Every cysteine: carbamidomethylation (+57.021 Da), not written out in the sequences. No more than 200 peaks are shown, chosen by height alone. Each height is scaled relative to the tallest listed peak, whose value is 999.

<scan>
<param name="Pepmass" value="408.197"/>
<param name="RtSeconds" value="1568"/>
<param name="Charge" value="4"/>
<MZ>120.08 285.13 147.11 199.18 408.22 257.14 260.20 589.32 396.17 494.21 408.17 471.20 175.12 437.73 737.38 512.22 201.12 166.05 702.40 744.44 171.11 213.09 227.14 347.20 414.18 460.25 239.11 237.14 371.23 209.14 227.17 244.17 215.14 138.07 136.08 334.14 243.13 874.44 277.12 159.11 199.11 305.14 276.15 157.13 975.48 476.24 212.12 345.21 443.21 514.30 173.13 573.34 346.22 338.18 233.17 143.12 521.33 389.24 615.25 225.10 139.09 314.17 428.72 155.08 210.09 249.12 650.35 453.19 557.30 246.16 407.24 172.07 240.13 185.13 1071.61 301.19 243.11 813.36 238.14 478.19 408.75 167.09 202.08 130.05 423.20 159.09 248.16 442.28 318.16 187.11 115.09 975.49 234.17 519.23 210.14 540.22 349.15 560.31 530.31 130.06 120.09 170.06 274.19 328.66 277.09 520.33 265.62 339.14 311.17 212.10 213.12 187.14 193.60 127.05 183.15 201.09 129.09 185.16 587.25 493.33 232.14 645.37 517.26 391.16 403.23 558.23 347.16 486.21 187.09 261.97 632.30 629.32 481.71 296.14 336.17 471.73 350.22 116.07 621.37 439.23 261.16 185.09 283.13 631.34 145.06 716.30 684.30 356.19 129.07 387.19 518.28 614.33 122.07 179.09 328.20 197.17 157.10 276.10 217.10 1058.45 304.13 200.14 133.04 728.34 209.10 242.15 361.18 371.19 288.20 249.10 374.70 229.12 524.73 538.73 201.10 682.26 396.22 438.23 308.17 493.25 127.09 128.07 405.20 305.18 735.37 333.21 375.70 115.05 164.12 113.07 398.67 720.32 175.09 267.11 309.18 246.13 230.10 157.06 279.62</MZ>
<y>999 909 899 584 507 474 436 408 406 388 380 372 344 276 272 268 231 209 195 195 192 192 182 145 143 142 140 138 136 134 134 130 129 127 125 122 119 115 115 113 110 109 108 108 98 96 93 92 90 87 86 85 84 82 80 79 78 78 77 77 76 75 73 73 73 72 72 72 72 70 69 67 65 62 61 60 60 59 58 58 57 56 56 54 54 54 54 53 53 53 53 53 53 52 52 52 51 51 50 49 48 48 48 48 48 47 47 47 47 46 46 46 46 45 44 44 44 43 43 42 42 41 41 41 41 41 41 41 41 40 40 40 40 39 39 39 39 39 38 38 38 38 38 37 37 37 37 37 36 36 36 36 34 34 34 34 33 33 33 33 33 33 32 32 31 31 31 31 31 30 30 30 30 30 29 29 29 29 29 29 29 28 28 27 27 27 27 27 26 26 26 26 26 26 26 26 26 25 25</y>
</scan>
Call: HFEGSPTHSNFELK
Confidence in the match: 0.99
Modified residues: none | Calculated mass: 1628.7583 Da | Explained intensity: 34% | Bond coverage: 11 of 13 | Neutral mass: 1628.759 Da | Residues the ladder does not order: H1-F2, N10-F11
Fragment ions: 120.08 immonium F, 285.13 b2, 147.11 y1, 257.14 a2, 260.20 y2, 396.17 b3-H2O, 471.20 b4, 437.73 y7(2+), 737.38 y6, 414.18 b3, 371.23 y3-H2O, 334.14 int FEG, 874.44 y7, 389.24 y3, 428.72 y7-H2O(2+), 650.35 y5, 453.19 b4-H2O, 478.19 int SNFE, 423.20 int SPTH, 318.16 int PTH-H2O, 975.49 y8, 540.22 b5-H2O, 349.15 int SNF, 339.14 int HSN, 391.16 int NFE, 558.23 b5, 486.21 int HSNF, 481.71 b9-H2O(2+), 336.17 int PTH, 538.73 b10-H2O(2+), 438.23 y7(2+) isotope, 279.62 b5(2+)

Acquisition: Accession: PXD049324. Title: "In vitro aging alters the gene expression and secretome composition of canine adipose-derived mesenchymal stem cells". Species sampled: Canis lupus familiaris. Sample conditions: strain: adipose-derived mesenchymal stem cells; material: secretome (conditioned culture medium); health: healthy donor; medium: serum-free DMEM low glucose, 48 h; extract: TCA/deoxycholate protein precipitation, trypsin digest. Digestion of the proteins employed trypsin. The experiment used Q Exactive Plus as its mass spectrometer.